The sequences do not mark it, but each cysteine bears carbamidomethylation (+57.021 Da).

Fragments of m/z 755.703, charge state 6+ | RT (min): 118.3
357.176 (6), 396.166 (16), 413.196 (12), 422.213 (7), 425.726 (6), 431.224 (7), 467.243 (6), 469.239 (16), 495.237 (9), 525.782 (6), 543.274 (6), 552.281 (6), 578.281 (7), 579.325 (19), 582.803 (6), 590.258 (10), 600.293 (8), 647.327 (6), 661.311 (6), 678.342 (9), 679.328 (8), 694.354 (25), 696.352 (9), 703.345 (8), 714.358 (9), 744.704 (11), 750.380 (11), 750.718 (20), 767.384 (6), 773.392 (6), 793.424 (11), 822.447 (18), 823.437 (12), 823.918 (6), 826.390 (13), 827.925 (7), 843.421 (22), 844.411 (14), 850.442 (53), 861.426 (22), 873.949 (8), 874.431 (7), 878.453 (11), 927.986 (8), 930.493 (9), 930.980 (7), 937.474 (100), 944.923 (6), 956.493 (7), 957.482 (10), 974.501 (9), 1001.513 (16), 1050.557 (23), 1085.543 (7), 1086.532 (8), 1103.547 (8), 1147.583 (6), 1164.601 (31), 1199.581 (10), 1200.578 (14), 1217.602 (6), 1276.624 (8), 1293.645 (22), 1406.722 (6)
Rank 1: M[Oxidation]KDQAIVCNIGHFDNEIDIASVEKYEWDEIKPQVDHVK (confidence 60%)
Measured neutral mass: 4528.174 Da
Interpreted peaks:
579.325 → y5-H2O
590.258 → b5
703.345 → b6
767.384 → y19 3+
822.447 → y7
843.421 → y21 3+
944.923 → b16 2+
957.482 → y15 2+

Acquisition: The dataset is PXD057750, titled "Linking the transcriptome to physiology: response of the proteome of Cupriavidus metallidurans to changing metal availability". In terms of species, the sample is from Cupriavidus metallidurans CH34. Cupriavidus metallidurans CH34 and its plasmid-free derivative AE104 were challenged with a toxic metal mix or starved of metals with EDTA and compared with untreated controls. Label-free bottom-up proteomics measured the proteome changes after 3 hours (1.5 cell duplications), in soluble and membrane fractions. Recorded for this sample: medium: Tris-buffered mineral salt medium with sodium gluconate. Protein cleavage by trypsin. Instrument used: Orbitrap Exploris 480. Fragmentation used: HCD.